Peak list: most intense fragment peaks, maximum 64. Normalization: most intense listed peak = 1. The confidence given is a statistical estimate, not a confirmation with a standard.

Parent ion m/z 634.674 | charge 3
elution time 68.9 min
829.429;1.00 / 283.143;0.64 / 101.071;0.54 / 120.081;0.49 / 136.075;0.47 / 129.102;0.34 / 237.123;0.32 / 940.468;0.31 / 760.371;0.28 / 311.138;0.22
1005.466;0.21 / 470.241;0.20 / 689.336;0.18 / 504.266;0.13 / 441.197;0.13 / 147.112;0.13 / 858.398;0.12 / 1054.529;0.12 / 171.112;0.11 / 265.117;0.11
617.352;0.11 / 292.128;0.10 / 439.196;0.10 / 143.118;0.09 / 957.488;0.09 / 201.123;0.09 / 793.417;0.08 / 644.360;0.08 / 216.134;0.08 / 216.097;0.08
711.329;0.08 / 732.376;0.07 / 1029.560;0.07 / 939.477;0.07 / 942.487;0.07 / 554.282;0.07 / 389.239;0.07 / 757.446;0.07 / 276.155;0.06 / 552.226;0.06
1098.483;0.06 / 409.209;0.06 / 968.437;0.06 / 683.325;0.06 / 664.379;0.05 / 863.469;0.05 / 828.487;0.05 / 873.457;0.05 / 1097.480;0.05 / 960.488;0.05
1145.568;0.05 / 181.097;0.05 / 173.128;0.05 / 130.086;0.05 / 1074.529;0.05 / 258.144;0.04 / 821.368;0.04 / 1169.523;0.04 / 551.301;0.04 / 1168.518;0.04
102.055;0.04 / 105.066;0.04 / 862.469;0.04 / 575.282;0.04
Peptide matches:
- SKSLEVIANSLAGFNHSK, 0.99
Modified residues: none; Formula: C83H136N24O27; Calculated monoisotopic mass: 1901.0007 Da; Backbone bonds with an ion: 9 of 17; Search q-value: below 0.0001
Assignments: 147.112 (y1); 689.336 (y6); 760.371 (y7); 873.457 (y8); 960.488 (y9); 1074.529 (y10); 1145.568 (y11); 216.134 (b2); 644.360 (b6); 757.446 (b7); 828.487 (b8); 1029.560 (b10); 129.102 (y1-H2O); 130.086 (y1-NH3); 102.055 (immonium E); 120.081 (immonium F)
Likely co-fragmented peptide: FYQPDIDIEK, charge 2, m/z 634.31; its peaks: 276.155 (y2); 311.138 (b2); 389.239 (y3); 439.196 (b3); 504.266 (y4); 617.352 (y5); 732.376 (y6); 829.429 (y7); 957.488 (y8)

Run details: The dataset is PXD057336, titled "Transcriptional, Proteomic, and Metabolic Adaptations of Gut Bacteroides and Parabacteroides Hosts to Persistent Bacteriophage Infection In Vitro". Proteolysis was carried out with trypsin. Data were collected with HCD fragmentation on Orbitrap Exploris 480.